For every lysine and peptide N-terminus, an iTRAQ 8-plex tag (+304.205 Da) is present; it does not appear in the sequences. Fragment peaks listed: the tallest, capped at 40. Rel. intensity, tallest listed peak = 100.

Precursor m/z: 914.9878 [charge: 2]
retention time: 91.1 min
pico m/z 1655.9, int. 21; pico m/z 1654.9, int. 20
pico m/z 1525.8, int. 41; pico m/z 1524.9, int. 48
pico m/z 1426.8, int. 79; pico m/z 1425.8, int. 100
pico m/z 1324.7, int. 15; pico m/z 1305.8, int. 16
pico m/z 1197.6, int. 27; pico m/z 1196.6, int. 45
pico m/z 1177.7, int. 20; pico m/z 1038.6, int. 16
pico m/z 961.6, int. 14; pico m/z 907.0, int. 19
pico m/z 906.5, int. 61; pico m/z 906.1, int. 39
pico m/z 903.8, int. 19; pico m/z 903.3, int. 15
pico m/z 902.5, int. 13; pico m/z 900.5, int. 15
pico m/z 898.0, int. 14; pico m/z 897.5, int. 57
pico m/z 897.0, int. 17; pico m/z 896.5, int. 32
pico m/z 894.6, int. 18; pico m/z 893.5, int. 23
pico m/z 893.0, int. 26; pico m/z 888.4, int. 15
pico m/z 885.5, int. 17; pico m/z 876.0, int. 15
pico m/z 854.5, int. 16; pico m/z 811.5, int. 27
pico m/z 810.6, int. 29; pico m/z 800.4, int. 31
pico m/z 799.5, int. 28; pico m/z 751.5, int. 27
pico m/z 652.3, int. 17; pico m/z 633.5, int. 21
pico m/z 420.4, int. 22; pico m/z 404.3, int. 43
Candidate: VTQGTTSVVQSFN[+0.9840]R (highly likely)
Modifications: deamidation on N13
Molecular formula: C71[13C]7H129N22[15N]O27
Monoisotopic mass: 1827.9633 Da
Mass error: -1.3 ppm
Explained intensity: 46%
Bond coverage: 8 of 13
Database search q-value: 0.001
What each peak is:
- 652.3: y5
- 751.5: y6
- 1038.6: y9
- 1196.6: y11
- 1324.7: y12
- 1425.8: y13
- 404.3: b1
- 633.5: b3
- 1177.7: b9
- 1305.8: b10
- 1654.9: b13
- 961.6: b7-H2O
- 906.1: p-H2O 2+
- 1197.6: y11 isotope
- 1426.8: y13 isotope
- 1655.9: b13 isotope

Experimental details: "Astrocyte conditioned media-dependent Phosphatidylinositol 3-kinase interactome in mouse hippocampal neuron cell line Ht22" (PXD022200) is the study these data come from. The origin of the sample is Mus musculus. Light formalin crosslinking, p85 PI3K immunoprecipitation, urea denaturation, TCEP/4-vinylpyridine, trypsin digest, iTRAQ 8plex, pooled; C18 pH 2 cleanup plus high-pH RP fractions; 260-min nano-LC C18, Orbitrap Fusion SPS-MS3 reporter quantification. Cleaved with trypsin. The peptide ions were fragmented by CID; the mass spectrometer was Orbitrap Fusion. Expect fragment mass errors of up to 0.5 m/z.